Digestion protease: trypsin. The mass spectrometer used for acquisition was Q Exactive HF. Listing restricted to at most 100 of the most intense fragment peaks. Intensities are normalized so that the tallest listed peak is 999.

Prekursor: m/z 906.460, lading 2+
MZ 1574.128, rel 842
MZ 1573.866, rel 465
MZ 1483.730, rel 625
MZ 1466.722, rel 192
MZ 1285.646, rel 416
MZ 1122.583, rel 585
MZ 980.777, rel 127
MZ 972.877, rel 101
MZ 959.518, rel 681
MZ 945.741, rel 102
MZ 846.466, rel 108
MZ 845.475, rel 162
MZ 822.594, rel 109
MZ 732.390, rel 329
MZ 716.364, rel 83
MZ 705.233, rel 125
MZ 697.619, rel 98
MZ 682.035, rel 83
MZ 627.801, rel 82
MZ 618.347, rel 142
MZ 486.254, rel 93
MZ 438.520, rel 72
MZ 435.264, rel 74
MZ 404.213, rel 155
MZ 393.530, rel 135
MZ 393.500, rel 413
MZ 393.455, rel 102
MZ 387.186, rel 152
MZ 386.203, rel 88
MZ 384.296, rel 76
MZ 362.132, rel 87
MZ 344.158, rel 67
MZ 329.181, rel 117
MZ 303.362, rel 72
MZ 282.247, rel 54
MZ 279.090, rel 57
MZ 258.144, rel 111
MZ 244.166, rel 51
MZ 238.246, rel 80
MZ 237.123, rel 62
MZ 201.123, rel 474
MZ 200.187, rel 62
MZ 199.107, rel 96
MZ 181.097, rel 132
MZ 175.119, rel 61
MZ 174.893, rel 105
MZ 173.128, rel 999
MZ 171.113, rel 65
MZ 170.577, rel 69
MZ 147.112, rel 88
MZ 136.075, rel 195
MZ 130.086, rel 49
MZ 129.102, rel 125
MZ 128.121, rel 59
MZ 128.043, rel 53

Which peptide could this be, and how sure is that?
SLQPTYYNLNTLQEK, 99%

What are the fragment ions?
129.102,y1-H2O
130.086,y1-NH3
136.075,imm. Y
147.112,y1
171.113,internal-PT-CO
173.128,a2
181.097,internal-PT-H2O
199.107,internal-PT
201.123,b2
258.144,y2-H2O
329.181,b3
386.203,y3-H2O
387.186,y3-NH3
404.213,y3
618.347,y5
732.390,y6
845.475,y7
959.518,y8
1122.583,y9
1285.646,y10
1466.722,y12-NH3
1483.730,y12

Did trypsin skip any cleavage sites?
None were missed.